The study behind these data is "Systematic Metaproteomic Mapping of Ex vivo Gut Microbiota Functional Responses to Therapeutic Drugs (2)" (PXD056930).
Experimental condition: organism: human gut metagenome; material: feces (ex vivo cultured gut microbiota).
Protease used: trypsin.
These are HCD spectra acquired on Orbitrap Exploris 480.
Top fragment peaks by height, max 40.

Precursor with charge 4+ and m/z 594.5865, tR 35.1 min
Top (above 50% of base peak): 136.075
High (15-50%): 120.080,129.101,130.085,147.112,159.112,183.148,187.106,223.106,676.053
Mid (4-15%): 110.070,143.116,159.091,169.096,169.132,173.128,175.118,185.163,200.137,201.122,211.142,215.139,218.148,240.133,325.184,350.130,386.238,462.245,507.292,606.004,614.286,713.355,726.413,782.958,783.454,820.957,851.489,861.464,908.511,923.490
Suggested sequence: VSYPINHIQNIVRPISSAPAAK (90%)
Modifications: none | Calculated monoisotopic mass: 2374.3121 Da | Error: +2.0 ppm | Explained intensity: 74% | Backbone bonds with an ion: 9 of 21 | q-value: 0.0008
Fragment matches: Y immonium at 136.075, y1-18 at 129.101, y19^3+ at 676.053, y1 at 147.112, int PI-28 at 183.148, b2 at 187.106, a2 at 159.112, y1-17 at 130.085, y4 at 386.238, H immonium at 110.070, y2 at 218.148, y17^2+ at 908.511, y14^2+ at 726.413, int PI at 211.142, y17^3+ at 606.004, y2-17 at 201.122, int PINH at 462.245, y16^2+ at 851.489, y15^2+ 13C at 783.454, y2-18 at 200.137, b2-18 at 169.096, y15^2+ at 782.958, y19^4+ at 507.292, int APA at 240.133, int PIN at 325.184